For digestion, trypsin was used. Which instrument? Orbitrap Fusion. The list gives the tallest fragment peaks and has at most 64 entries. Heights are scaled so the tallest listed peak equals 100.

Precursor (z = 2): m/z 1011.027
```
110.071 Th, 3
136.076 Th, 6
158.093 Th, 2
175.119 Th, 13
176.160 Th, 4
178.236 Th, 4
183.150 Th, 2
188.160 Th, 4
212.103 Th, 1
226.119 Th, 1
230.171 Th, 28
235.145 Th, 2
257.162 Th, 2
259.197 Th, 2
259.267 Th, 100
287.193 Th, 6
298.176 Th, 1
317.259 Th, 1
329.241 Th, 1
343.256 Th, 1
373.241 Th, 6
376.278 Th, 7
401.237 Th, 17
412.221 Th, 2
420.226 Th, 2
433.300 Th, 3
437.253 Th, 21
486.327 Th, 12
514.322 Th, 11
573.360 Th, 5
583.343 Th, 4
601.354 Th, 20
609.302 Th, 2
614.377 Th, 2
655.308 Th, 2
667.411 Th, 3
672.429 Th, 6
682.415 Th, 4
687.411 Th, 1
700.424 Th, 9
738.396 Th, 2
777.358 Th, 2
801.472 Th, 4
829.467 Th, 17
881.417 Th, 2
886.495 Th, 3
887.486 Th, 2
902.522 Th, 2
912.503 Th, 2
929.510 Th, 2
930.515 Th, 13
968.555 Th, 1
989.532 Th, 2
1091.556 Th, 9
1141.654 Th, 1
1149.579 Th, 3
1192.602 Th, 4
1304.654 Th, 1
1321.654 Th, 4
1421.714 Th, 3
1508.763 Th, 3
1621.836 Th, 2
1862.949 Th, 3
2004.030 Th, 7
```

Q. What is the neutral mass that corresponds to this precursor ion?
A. The calculation (m/z − 1.00728) × 2 returns 2020.039 Da.

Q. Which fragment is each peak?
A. 136.076: imm. Y; 158.093: y1-17; 175.119: y1; 230.171: whole tag; 257.162: y2-17; 259.197: a1; 287.193: b1; 298.176: internal PLS; 373.241: a2; 401.237: b2; 412.221: internal PLSN; 420.226: y3-17; 437.253: y3; 486.327: a3; 514.322: b3; 573.360: a4; 583.343: b4-18; 601.354: b4; 609.302: y5; 672.429: a5; 682.415: b5-18; 700.424: b5; 777.358: y7-17; 801.472: a6; 829.467: b6; 881.417: y8; 902.522: a7; 912.503: b7-18; 930.515: b7; 1091.556: y10; 1192.602: y11; 1321.654: y12

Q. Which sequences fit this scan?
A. [+229.1629]-GNLSVETPLSNAGDYVR
Confidence in the match: near certain